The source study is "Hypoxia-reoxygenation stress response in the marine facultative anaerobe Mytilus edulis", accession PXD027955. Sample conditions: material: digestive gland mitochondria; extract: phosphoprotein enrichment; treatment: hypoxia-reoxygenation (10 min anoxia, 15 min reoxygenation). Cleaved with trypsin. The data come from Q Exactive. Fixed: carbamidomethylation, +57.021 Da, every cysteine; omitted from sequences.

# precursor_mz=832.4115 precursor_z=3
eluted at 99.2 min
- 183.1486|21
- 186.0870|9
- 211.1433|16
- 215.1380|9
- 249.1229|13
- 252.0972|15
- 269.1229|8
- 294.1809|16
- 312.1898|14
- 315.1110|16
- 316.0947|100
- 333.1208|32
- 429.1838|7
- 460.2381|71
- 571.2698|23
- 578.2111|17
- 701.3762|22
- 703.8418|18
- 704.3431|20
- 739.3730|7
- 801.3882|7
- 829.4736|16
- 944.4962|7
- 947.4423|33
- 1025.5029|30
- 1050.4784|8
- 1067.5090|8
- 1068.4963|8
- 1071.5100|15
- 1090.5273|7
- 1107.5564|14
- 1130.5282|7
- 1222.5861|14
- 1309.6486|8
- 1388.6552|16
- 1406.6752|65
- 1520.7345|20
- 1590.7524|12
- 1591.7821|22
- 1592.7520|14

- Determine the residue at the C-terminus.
  K (lysine).

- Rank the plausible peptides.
  QGM[+15.9949]LPLTFANPSDYDKIQPTDK, probability 99%

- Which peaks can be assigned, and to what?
  183.1486 [LP-28 internal], 186.0870 [b2], 211.1433 [LP internal], 215.1380 [LT internal], 249.1229 [TF internal], 269.1229 [b3-64], 294.1809 [PLT-18 internal], 312.1898 [PLT internal], 315.1110 [b3-18], 316.0947 [b3-17], 333.1208 [b3], 429.1838 [b4-17], 460.2381 [y4], 571.2698 [y5-17], 578.2111 [PSDYD internal], 701.3762 [y6], 703.8418 [y12^2], 704.3431 [y12^2 13C], 739.3730 [b7-18], 829.4736 [y7], 944.4962 [y8], 1025.5029 [y18^2], 1071.5100 [b10-18], 1090.5273 [y9-17], 1107.5564 [y9], 1222.5861 [y10], 1388.6552 [b13], 1406.6752 [y12], 1520.7345 [y13]